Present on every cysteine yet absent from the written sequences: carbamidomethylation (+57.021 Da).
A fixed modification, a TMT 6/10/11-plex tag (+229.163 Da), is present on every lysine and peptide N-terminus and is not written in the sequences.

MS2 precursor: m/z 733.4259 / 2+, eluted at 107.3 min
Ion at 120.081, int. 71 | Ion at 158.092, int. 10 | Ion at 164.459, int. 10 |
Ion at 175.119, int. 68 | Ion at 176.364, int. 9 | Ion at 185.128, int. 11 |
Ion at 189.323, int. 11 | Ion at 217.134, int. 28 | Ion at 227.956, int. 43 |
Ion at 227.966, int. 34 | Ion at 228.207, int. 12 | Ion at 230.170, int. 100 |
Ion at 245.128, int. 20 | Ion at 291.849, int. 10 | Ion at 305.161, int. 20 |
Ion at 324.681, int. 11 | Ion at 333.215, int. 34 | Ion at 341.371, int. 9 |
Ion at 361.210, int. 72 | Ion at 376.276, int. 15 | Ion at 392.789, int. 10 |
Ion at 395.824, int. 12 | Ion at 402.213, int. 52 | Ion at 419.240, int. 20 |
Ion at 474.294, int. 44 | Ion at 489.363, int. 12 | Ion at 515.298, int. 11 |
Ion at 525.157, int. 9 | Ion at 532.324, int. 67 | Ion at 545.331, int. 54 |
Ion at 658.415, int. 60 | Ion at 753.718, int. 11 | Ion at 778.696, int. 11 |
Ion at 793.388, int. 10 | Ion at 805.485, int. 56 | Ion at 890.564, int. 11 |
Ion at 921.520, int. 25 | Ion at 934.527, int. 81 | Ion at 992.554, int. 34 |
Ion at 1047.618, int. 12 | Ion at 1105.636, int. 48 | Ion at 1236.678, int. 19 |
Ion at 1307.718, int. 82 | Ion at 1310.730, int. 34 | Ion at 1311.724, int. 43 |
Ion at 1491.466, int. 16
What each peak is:
175.119  y_1
419.240  y_3
532.324  y_4
921.520  y_7
992.554  y_8
1105.636  y_9
361.210  b_1
474.294  b_2
545.331  b_3
658.415  b_4
805.485  b_5
934.527  b_6
1047.618  b_7
158.092  y_1-NH3
305.161  y_2-NH3
402.213  y_3-NH3
515.298  y_4-NH3
333.215  a_1
185.128  int. LA
217.134  int. PF-CO
245.128  int. PF
120.081  imm F
230.170  tag ion
Call: MLALFELPFR
How sure: very strong, 99%
Formula: C68[13C]4H113N14[15N]O15S
Mass error: +0.5 ppm
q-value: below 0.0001
Protein: Adipocyte plasma membrane-associated protein Hemomucin (Hmu, Q9VB46)
Location: 317-326
Species: Drosophila melanogaster
Observed mass: 1464.837 Da
Order not fixed by the main ion series: P8-F9

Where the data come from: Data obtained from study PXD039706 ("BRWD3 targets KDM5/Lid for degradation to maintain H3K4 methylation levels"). Sample origin: Drosophila melanogaster. Experimental condition: material: embryos; time: 18-24 h after egg laying; extract: anti-HA immunoprecipitation; mixed conditions: BRWD3-HA IP and Oregon-R control IP, 3 replicates each. Proteolysis was carried out with trypsin. Fragmentation was carried out by HCD, with Orbitrap Fusion as the instrument.